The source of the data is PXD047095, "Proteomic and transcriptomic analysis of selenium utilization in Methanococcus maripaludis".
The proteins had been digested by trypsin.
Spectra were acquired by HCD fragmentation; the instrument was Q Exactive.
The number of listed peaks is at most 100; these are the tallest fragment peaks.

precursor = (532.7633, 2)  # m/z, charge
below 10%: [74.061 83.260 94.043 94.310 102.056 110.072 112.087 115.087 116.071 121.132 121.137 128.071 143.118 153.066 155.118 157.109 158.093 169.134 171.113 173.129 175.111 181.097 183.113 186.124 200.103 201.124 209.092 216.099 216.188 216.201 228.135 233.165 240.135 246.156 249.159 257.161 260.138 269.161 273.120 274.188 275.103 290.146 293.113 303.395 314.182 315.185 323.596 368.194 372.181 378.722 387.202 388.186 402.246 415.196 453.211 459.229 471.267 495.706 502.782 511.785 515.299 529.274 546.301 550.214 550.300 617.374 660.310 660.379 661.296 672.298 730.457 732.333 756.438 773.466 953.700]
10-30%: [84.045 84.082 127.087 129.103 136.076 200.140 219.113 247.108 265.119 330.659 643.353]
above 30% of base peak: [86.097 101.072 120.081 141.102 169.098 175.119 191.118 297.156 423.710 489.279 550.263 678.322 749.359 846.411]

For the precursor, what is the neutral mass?
That works out to 1063.512 Da: (m/z − 1.00728) × 2.

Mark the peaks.
175.119 (y1+), 290.146 (y2+), 453.211 (y3+), 550.263 (y4+), 678.322 (y5+), 749.359 (y6+), 846.411 (y7+), 423.710 (y7++), 459.229 (y8++), 219.113 (b2+), 387.202 (b4+), 157.109 (y1-H2O+), 158.093 (y1-NH3+), 273.120 (y2-NH3+), 660.310 (y5-H2O+), 661.296 (y5-NH3+), 330.659 (y5-H2O++), 732.333 (y6-NH3+), 415.196 (y7-NH3++), 191.118 (a2+), 141.102 (internal AP-CO), 169.098 (internal AP), 200.103 (internal AQ), 240.135 (internal APA), 297.156 (internal PAQ), 368.194 (internal APAQ), 672.298 (internal PAQPYD), 84.045 (Q-NH3 immonium), 101.072 (Q immonium), 112.087 (R-NH3 immonium), 120.081 (F immonium), 136.076 (Y immonium)

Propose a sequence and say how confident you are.
FAPAQPYDR (firm, 99%)

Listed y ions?
y1, y2, y3, y4, y5, y6, y7 and y8.

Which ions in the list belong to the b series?
b2 and b4.